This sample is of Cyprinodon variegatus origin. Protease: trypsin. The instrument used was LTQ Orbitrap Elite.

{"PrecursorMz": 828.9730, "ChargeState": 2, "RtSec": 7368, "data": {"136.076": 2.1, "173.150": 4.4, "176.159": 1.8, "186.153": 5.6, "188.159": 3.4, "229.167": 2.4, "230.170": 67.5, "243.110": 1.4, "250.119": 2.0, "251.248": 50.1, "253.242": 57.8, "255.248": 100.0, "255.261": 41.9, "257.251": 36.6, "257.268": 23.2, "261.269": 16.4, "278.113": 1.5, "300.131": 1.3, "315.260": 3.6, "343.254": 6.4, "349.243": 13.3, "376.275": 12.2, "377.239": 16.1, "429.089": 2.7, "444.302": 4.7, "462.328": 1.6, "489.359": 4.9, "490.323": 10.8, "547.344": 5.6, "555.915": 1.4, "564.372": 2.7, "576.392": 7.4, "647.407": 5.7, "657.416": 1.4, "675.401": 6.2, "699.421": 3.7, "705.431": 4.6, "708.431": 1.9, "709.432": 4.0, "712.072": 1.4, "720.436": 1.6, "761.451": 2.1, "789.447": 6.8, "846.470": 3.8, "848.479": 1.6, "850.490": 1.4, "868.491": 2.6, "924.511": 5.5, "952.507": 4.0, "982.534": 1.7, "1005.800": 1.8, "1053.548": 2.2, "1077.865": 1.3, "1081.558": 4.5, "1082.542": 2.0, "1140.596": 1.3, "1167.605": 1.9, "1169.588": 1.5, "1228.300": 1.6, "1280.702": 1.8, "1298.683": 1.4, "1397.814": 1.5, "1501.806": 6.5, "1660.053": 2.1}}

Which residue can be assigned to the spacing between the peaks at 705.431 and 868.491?
Delta = 163.060; match: tyrosine (Y) (residue mass 163.063).

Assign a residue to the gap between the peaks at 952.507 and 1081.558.
Observed difference: 129.051. Matching residue: glutamate (E). Residue mass: 129.043.

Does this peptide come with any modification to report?
Yes. Reportable: a TMT 6/10/11-plex tag on the N-terminus and a TMT 6/10/11-plex tag on K10.

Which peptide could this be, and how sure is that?
(+229.16)-FLGQNYESLK(+229.16)
How sure: 99%

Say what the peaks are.
136.076 -> imm Y, 230.170 -> tag ion, 349.243 -> a1, 376.275 -> y1, 377.239 -> b1, 462.328 -> a2, 489.359 -> y2, 490.323 -> b2, 547.344 -> b3, 576.392 -> y3, 647.407 -> a4, 675.401 -> b4, 705.431 -> y4, 761.451 -> a5, 789.447 -> b5, 850.490 -> y5-H2O, 868.491 -> y5, 924.511 -> a6, 952.507 -> b6, 982.534 -> y6, 1053.548 -> a7, 1081.558 -> b7, 1167.605 -> y8, 1280.702 -> y9

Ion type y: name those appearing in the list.
y1, y2, y3, y4, y5, y6, y8 and y9.

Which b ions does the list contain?
b1, b2, b3, b4, b5, b6 and b7.